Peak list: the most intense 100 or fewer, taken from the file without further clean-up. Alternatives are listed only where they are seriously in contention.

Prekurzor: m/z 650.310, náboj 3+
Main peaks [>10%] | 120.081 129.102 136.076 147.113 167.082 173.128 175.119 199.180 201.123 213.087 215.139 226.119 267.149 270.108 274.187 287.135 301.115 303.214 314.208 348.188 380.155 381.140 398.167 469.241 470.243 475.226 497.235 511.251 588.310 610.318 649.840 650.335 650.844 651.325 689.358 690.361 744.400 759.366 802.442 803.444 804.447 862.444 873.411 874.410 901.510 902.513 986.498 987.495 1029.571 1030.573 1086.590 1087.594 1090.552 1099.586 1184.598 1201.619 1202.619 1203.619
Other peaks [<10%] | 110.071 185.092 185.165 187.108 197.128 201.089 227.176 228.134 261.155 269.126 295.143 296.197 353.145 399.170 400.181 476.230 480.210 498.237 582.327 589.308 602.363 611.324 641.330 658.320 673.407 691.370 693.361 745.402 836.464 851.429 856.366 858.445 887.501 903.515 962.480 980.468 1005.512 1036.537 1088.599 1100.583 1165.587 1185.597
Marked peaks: 136.076: imm(Y); 175.119: y1+; 185.092: a2+; 213.087: b2+; 303.214: y2+; 602.363: y5+; 673.407: y6+; 836.464: y7+; 1036.537: y9+; 1165.587: y10+
Suggested sequence: DPEAEEIEAEYAALDKR
Conf.: 0.90
PTMs: none; Elemental formula: C83H129N21O33; Matched intensity: 9%; Bond coverage: 8 of 16; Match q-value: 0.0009; Precursor neutral mass: 1947.908 Da
Likely co-fragmented peptide: SLIINTFYSNK, 2+, precursor 650.35. Ions: 147.113: y1+; 201.123: b2+; 261.155: y2+; 314.208: b3+; 348.188: y3+; 511.251: y4+; 658.320: y5+; 759.366: y6+; 873.411: y7+; 986.498: y8+; 1099.586: y9+

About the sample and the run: The material is from Homo sapiens. Sample details: strain: U2OS; material: cells; genotype: TMEM55B wild type-GFP expression (adenovirus); treatment: sodium arsenite; dose: 300 µM; time: 2 h; extract: GFP pull-down, gel band, chymotrypsin digest. The fragmentation method was HCD, and the measurements were made on Orbitrap Fusion Lumos.